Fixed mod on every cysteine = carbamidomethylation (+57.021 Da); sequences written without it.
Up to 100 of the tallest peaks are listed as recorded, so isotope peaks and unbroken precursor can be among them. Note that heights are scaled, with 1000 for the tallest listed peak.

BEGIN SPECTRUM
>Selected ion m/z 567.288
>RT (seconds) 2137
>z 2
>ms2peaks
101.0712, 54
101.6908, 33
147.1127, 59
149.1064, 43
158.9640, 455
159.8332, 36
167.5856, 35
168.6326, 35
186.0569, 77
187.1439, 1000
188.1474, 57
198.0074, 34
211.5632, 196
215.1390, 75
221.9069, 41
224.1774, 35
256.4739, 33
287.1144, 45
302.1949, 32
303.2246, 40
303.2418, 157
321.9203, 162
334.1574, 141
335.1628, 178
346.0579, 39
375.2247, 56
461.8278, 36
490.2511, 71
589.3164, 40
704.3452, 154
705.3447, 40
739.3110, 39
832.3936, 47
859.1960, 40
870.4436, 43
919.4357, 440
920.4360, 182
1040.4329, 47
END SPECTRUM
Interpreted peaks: 147.1127: y1, 375.2247: y3, 490.2511: y4, 589.3164: y5, 704.3452: y6, 919.4357: y8, 215.1390: b2, 187.1439: a2, 101.0712: imm Q, 188.1474: a2 isotope, 705.3447: y6 isotope, 920.4360: y8 isotope
Rank 1: TLSQDVDLDK (prob. 99%)
Molecular formula: C47H80N12O20 | Intensity explained: 51% | Cleavages seen: 6 of 9 | From protein: ATP-dependent zinc metalloprotease FtsH 3 (ftsH3, P72991) | Position in protein: 348-357 | Species: Synechocystis sp.

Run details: The sample was obtained from Synechocystis sp. PCC 6803. The sample: strain: FLAG-ChlG/ΔchlG/ΔhliC; genotype: FLAG-tagged ChlG, chlG deletion, hliC knockout; material: thylakoid membranes; treatment: high light (300 µmol photons m-2 s-1); time: 2 h high light; medium: BG11; extract: anti-FLAG pulldown of FLAG-ChlG complexes. Protein cleavage by trypsin. Instrument of acquisition: Q Exactive HF.